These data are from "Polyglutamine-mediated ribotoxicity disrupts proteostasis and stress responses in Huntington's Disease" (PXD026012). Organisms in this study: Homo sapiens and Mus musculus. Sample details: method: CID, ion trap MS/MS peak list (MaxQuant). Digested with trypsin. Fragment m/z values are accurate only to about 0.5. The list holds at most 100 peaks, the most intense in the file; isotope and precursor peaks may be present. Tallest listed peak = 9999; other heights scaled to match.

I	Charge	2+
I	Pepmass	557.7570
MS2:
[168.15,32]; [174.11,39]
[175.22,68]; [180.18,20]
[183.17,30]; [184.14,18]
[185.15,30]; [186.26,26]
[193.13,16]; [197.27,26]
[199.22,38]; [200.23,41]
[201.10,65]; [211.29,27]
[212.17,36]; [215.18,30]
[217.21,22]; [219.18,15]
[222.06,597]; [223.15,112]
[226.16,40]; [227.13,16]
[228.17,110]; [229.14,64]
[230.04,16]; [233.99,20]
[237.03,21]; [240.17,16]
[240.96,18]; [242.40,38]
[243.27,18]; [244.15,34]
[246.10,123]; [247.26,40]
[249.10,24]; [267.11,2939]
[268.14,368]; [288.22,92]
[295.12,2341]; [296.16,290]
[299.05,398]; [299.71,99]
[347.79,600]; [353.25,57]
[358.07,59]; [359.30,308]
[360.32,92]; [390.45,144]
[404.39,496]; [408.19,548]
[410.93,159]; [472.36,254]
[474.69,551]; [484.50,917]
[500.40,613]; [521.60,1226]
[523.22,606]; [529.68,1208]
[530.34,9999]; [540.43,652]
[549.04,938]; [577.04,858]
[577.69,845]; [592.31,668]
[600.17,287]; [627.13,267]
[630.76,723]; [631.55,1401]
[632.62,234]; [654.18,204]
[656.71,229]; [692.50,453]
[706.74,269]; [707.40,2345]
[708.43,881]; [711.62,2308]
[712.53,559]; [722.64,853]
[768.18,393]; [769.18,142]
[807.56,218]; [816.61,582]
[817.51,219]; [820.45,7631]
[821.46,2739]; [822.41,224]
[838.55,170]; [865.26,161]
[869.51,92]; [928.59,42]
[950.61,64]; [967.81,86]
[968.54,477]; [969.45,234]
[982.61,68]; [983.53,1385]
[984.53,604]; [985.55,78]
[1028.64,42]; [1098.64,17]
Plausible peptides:
#1 MYIDC(cam)WVK, probability 99%
PTMs: carbamidomethylation on C5
Precursor mass error: +0.6 ppm
Bond coverage: 5 of 7
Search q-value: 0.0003
Protein: Interferon-related developmental regulator 1 (IFRD1, O00458)
Residues the ladder does not order: C5-V7
Explained peaks:
592.31 y4
707.40 y5
820.45 y6
983.53 y7
295.12 b2
408.19 b3
523.22 b4
968.54 b7
267.11 a2
549.04 p-18(2+)
708.43 y5 13C
821.46 y6 13C
969.45 b7 13C
984.53 y7 13C